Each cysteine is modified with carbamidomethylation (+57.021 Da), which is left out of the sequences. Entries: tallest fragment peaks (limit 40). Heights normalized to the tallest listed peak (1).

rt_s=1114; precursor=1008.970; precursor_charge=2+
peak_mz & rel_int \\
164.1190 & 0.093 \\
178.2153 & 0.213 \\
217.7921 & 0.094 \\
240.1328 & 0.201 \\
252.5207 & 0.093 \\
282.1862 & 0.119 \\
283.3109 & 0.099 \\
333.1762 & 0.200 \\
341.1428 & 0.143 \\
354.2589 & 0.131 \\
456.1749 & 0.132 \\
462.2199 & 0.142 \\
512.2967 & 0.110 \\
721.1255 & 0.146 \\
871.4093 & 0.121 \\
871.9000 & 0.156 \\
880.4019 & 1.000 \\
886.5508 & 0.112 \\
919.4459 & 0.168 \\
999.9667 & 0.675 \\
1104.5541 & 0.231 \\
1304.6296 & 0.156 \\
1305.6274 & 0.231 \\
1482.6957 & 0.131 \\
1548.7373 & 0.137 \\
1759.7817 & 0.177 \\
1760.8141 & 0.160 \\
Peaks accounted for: [(333.1762, "y3 +GEK"), (462.2199, "y4 +E"), (919.4459, "y8"), (1104.5541, "y10 +GK"), (1304.6296, "y12 +AE"), (1759.7817, "y16"), (880.4019, "y16(2+)"), (871.4093, "b16(2+)"), (871.9000, "y16-17(2+)"), (240.1328, "b2-18"), (999.9667, "parent-18(2+)"), (341.1428, "int. PDQ"), (456.1749, "int. PDQD"), (1305.6274, "y12 iso1")]
Match: EKPDQDAEGKAEEKEGEK (good, 90%)
Modifications: none
Formula: C82H133N23O36
Backbone bonds with an ion: 7 of 17
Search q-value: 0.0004
Species: Homo sapiens
Observed mass: 2015.925 Da
Order taken from the database: E1-K2, P3-D6, A7-E8, G9-K10, A11-K14, E17-K18

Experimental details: The sample originates from Homo sapiens. Enzyme used for proteolysis: trypsin. Instrument of acquisition: Orbitrap Fusion Lumos.